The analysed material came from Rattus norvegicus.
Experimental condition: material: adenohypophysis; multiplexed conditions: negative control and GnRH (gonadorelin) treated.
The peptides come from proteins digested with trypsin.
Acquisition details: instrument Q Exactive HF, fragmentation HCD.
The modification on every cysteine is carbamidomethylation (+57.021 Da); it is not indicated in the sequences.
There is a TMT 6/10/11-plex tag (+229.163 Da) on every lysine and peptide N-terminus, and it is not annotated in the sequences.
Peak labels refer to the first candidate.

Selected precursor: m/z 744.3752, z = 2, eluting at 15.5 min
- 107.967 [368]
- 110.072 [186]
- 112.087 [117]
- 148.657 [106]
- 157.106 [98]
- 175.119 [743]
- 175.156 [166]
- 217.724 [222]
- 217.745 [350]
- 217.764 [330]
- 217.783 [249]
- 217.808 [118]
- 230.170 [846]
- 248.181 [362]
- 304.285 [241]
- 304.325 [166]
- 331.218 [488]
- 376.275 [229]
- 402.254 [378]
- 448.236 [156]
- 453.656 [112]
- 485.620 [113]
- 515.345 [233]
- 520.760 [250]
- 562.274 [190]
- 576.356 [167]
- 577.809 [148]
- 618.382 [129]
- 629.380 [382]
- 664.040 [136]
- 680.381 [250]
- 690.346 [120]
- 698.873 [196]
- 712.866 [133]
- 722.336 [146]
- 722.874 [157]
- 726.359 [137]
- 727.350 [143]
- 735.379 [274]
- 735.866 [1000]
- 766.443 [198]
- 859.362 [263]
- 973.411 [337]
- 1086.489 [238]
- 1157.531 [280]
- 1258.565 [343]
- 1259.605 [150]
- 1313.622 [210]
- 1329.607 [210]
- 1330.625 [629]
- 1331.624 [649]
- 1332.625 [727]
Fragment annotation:
175.119	y1
448.236	y3
562.274	y4
859.362	y6
973.411	y7
1086.489	y8
1157.531	y9
331.218	b1
402.254	b2
515.345	b3
629.380	b4
766.443	b5
520.760	b7++
1313.622	b9
735.379	precursor-H2O++
735.866	precursor-NH3++
110.072	immonium H
112.087	immonium R-NH3
230.170	whole tag
Ranking:
* TALNHCNLCR, 99%
PTMs: only the fixed ones; Elemental formula: C57[13C]4H103N20[15N]O18S2; Precursor mass error: +1.5 ppm; Intensity explained: 46%; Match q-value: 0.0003; Protein: Dynamin-like GTPase OPA1, mitochondrial (Opa1, Q2TA68)